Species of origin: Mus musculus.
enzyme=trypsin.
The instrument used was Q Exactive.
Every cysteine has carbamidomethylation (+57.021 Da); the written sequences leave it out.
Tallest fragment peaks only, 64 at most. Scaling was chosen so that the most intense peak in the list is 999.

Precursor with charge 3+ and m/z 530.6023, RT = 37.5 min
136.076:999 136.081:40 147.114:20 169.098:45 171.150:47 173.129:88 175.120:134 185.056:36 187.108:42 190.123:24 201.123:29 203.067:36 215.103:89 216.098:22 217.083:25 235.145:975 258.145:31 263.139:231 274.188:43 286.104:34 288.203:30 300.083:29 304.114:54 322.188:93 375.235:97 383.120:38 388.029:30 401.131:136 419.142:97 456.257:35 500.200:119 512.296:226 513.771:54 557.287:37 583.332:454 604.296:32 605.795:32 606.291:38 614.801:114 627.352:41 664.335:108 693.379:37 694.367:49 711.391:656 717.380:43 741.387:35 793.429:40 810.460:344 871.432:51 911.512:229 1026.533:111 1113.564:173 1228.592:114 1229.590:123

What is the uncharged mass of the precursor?
1588.785 Da, from (m/z − 1.00728) × 3.

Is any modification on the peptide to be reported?
No reportable modification.

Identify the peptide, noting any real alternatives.
1. YVVDSDTVQAHTVR 99%

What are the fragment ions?
136.08: Imm-Y, 173.13: internal-TV-CO, 175.12: y(1), 185.06: internal-DS-H2O, 187.11: internal-VD-CO, 201.12: internal-TV, 203.07: internal-DS, 215.10: internal-VD, 217.08: internal-DT, 235.15: a(2), 263.14: b(2), 274.19: y(2), 286.10: internal-SDT-H2O, 304.11: internal-SDT, 375.24: y(3), 419.14: internal-DSDT, 456.26: y(8)++, 512.30: y(4), 513.77: y(9)++, 557.29: y(10)++, 583.33: y(5), 605.80: y(11)-H2O++, 606.29: y(11)-NH3++, 614.80: y(11)++, 664.34: y(12)++, 693.38: y(6)-H2O, 694.37: y(6)-NH3, 711.39: y(6), 793.43: y(7)-NH3, 810.46: y(7), 911.51: y(8), 1026.53: y(9), 1113.56: y(10), 1228.59: y(11), 1229.59: y(11) isotope

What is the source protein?
Synaptopodin-2 (Synpo2, Q91YE8), residues 879 to 892.

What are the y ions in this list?
y1, y2, y3, y4, y5, y6, y7, y8, y9, y10, y11 and y12.